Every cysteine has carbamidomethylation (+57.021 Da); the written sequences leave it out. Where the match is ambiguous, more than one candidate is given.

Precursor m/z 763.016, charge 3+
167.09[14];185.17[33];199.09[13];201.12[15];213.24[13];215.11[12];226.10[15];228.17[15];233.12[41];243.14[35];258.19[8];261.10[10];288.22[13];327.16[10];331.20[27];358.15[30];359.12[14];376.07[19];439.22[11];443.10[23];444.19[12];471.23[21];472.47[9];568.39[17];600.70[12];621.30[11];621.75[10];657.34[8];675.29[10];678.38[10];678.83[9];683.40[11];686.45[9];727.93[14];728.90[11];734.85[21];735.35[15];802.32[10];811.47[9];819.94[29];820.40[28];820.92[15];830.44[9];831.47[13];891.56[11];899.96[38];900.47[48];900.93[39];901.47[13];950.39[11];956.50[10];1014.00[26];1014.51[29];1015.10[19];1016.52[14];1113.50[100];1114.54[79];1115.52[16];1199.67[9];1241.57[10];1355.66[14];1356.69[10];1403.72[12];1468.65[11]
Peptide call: EMDLCGIINKPADFDEYEK
Est. probability: 99%
PTMs: only the fixed ones
Theoretical neutral mass: 2286.0184 Da
Backbone bonds with an ion: 13 of 18
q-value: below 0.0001
Source protein: Response regulator receiver protein (Nmar_1248, A9A1G5)
Position in protein: 75-93
Taxon: Nitrosopumilus maritimus
Observed mass: 2286.026 Da
Order not fixed by the main ion series: E1-M2, G6-I7, A12-D13, Y17-K19
Fragment annotation: 439.22 = y3, 568.39 = y4, 683.40 = y5, 830.44 = y6, 1016.52 = y8, 1113.50 = y9, 1241.57 = y10, 621.75 = y10 2+, 1355.66 = y11, 1468.65 = y12, 734.85 = y12 2+, 819.94 = y14 2+, 899.96 = y15 2+, 600.70 = y15 3+, 956.50 = y16 2+, 1014.00 = y17 2+, 261.10 = b2, 376.07 = b3, 258.19 = y2-H2O, 243.14 = b2-H2O, 358.15 = b3-H2O, 471.23 = b4-H2O, 233.12 = a2, 678.38 = y11 2+ or a6, 1114.54 = y9 isotope, 1356.69 = y11 isotope

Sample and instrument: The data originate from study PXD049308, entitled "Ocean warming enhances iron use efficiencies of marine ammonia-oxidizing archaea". The sample is from Nitrosopumilus maritimus SCM1. Recorded for this sample: strain: SCM1; material: whole cells; medium: trace metal clean medium with 1 mM ammonia. The proteins had been digested by trypsin. The mass spectrometer used for acquisition was Orbitrap Fusion. The fragment scans are low resolution (about ±0.5 m/z).